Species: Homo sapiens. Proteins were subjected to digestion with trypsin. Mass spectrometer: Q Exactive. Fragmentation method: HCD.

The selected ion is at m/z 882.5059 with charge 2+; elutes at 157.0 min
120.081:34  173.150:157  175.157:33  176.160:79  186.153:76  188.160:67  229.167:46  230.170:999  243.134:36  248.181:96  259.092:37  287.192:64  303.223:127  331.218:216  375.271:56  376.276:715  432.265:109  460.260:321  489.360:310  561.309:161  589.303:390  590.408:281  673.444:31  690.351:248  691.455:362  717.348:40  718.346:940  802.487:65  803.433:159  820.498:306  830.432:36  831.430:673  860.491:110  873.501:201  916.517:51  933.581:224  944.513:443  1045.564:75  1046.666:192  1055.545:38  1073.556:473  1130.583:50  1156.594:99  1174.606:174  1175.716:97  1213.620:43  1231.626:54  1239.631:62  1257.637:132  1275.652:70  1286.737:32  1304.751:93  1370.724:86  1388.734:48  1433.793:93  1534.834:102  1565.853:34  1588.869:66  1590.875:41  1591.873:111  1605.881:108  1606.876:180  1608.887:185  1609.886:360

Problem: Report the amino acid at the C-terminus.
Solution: Residue: lysine (K).

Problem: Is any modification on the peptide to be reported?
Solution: Yes. Modification(s): a TMT 6/10/11-plex tag on the N-terminus and a TMT 6/10/11-plex tag on K11.

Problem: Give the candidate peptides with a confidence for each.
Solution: (tmt)-TEEELLETTLK(tmt) (confident, 99%)

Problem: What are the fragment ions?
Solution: cleaved tag at 230.17 | b4+ at 718.35 | y1+ at 376.28 | b5+ at 831.43 | b7+ at 1073.56 | b6+ at 944.51 | b3+ at 589.30 | y4+ at 691.46 | b2+ at 460.26 | y2+ at 489.36 | y5+ at 820.50 | y3+ at 590.41 | a4+ at 690.35 | y6+ at 933.58 | b1+ at 331.22 | p-H2O++ at 873.50 | y7+ at 1046.67 | b8+ at 1174.61 | a3+ at 561.31 | a5+ at 803.43 | b9-H2O+ at 1257.64 | a1+ at 303.22 | a2+ at 432.27 | b8-H2O+ at 1156.59 | y8+ at 1175.72 | y10+ at 1433.79 | y9+ at 1304.75 | b10-H2O+ at 1370.72 | a7+ at 1045.56 | b9+ at 1275.65 | y5-H2O+ at 802.49 | a6+ at 916.52 | b10+ at 1388.73 | b7-H2O+ at 1055.55 | internal EE at 259.09 | internal EL at 243.13 | y9-H2O+ at 1286.74 | y4-H2O+ at 673.44

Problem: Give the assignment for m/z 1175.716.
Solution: m/z 1175.716: y8+, the last 8 residues (ELLETTLK), charge 1+.